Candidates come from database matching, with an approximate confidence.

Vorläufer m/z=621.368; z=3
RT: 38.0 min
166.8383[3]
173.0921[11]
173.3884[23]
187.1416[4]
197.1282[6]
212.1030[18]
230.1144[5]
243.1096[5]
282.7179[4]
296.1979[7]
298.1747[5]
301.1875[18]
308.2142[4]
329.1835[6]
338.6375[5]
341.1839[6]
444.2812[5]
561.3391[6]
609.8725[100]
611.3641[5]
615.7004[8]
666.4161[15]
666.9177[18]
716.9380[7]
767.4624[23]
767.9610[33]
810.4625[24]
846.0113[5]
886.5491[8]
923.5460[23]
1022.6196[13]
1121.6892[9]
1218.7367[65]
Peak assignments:
- 810.4625: y7
- 923.5460: y8 +L
- 1022.6196: y9 +V
- 1121.6892: y10 +V
- 1218.7367: y11 +P
- 609.8725: y11^2
- 666.4161: y12^2 +I
- 716.9380: y13^2 +T
- 767.4624: y14^2 +T
- 173.0921: b2 +AT
- 230.1144: b3 +G
- 329.1835: b4 +V
- 212.1030: b3-18
- 301.1875: a4
- 197.1282: PV internal
- 296.1979: PVV internal
- 666.9177: y12^2 13C
- 767.9610: y14^2 13C
Best candidate: ATGVTTIPVVLSINHLAR (prob. 99%)
Intensity explained: 81%; Bond coverage: 10 of 17; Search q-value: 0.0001; Precursor neutral mass: 1861.082 Da; Order not shown by the fragments: A1-T2, S12-R18

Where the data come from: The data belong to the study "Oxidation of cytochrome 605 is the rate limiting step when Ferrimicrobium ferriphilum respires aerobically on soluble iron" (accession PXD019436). The specimen is from Ferrimicrobium acidiphilum DSM 19497. Cleaved with trypsin. The mass spectrometer used was Orbitrap Fusion, with HCD as the fragmentation method.